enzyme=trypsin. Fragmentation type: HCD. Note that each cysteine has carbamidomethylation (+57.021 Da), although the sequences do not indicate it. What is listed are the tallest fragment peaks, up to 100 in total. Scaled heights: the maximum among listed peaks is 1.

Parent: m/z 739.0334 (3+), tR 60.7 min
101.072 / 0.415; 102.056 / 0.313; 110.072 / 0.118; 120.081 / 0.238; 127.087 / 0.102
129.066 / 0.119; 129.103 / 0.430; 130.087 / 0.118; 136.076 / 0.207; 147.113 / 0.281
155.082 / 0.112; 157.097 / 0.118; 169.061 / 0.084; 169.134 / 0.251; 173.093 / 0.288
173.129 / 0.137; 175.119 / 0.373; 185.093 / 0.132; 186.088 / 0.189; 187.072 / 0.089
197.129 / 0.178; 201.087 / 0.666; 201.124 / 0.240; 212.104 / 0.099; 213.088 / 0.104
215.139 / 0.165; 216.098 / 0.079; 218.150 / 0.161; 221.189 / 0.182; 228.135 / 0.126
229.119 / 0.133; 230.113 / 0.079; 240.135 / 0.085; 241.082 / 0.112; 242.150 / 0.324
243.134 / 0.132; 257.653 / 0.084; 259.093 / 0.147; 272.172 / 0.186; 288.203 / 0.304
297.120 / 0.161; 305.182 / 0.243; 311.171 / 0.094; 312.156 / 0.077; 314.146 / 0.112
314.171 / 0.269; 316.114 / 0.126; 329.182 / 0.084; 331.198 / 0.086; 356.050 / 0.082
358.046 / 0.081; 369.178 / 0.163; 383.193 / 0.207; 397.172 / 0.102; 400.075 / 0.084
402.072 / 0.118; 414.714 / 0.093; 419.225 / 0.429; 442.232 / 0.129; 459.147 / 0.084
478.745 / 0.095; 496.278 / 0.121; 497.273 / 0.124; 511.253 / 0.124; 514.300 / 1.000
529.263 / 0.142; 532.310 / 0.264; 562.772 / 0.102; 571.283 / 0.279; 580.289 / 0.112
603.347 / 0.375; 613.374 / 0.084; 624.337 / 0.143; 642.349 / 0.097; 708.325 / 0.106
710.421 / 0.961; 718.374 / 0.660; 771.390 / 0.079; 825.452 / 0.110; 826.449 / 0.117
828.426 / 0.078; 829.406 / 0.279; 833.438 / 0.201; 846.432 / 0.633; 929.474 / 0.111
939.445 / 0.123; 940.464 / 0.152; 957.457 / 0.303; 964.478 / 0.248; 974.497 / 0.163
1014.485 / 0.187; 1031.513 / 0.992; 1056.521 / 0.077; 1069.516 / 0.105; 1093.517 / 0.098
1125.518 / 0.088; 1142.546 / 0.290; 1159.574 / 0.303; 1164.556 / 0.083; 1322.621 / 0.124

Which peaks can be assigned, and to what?
101.07 immonium Q, 102.06 immonium E, 129.10 y(1)-H2O+, 130.09 y(1)-NH3+, 147.11 y(1)+, 157.10 int. GV, 169.06 int. EG-H2O, 173.09 a(2)+, 186.09 int. QG, 187.07 int. EG, 201.09 b(2)+, 201.12 y(2)-NH3+, 215.14 int. EL-CO, 216.10 int. QS, 218.15 y(2)+, 228.14 int. VQ, 241.08 int. EE-H2O, 242.15 int. LQ, 243.13 int. EL, 257.65 y(5)-H2O++, 259.09 int. EE, 305.18 y(3)+, 311.17 int. LQS-H2O, 314.15 int. QGQ, 314.17 b(3)+, 316.11 int. EEG, 329.18 int. LQS, 414.71 y(8)-H2O++, 419.23 y(4)+, 442.23 b(4)+, 478.75 y(9)-H2O++, 511.25 b(5)-H2O+, 514.30 y(5)-H2O+, 529.26 b(5)+, 532.31 y(5)+, 571.28 y(11)-H2O++, 580.29 y(11)++, 603.35 y(6)+, 624.34 b(6)-H2O+, 642.35 b(6)+, 718.37 y(7)+, 771.39 b(7)+, 828.43 y(8)-H2O+, 829.41 y(8)-NH3+, 846.43 y(8)+, 939.45 b(9)-H2O+, 957.46 b(9)+, 974.50 y(9)+, 1014.49 y(10)-NH3+, 1031.51 y(10)+, 1056.52 b(10)+, 1142.55 y(11)-NH3+, 1159.57 y(11)+

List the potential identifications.
  AELQSIEEGVQGQQDALNSAK, 99%

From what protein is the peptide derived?
Conserved oligomeric Golgi complex subunit 1 (COG1, Q8WTW3), residues 587 to 607.

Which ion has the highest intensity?
m/z 514.300 represents y(5)-H2O+, namely the last 5 residues (LNSAK), charge 1+ after loss of water.